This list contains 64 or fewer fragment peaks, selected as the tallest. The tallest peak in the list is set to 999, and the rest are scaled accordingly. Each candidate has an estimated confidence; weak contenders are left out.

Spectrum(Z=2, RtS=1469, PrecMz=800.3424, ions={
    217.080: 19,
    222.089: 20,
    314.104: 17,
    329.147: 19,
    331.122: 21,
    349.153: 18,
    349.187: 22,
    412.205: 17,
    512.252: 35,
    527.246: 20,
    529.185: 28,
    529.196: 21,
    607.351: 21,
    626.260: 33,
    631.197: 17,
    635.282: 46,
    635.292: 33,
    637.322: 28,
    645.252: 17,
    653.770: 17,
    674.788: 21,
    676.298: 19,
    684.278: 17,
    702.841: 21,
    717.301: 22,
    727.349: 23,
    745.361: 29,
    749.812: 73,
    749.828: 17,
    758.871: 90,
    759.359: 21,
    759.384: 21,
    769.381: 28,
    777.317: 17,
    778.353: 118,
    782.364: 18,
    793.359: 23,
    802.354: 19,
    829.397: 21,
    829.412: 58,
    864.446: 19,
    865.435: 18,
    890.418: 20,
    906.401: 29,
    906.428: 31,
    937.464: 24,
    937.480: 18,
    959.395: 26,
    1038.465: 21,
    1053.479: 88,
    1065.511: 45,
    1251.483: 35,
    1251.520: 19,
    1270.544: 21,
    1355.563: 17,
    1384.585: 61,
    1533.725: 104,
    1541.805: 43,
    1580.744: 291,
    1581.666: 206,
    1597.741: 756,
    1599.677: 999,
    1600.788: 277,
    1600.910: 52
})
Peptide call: TNDSEFQHEYMAK, probability 99%
Modified residues: none; Formula: C68H98N18O25S; Calculated monoisotopic mass: 1598.6671 Da; Precursor error: +2.0 ppm; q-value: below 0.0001; Protein: Uncharacterized protein (D1632_10240, A0A3M7LB22)
Marked peaks:
m/z 1599.677: precursor
m/z 778.353: y6
m/z 1053.479: y8
m/z 749.812: y12++
m/z 1384.585: y11
m/z 635.282: y10++
m/z 512.252: y4
m/z 1251.483: b10
m/z 626.260: b10++
m/z 906.401: y7
m/z 529.185: b5-H2O
m/z 959.395: b8
m/z 349.187: y3
m/z 331.122: b3
m/z 527.246: y8++
m/z 684.278: y11-NH3++
m/z 314.104: b3-NH3

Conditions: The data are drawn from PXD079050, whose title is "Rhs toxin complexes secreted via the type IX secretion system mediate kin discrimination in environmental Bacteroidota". Taxonomy: Chryseobacterium nematophagum. The sample: material: culture supernatant (secreted proteins); genotype: wild type; time: overnight culture; extract: TCA precipitation. Protease used: trypsin. Source instrument: timsTOF HT.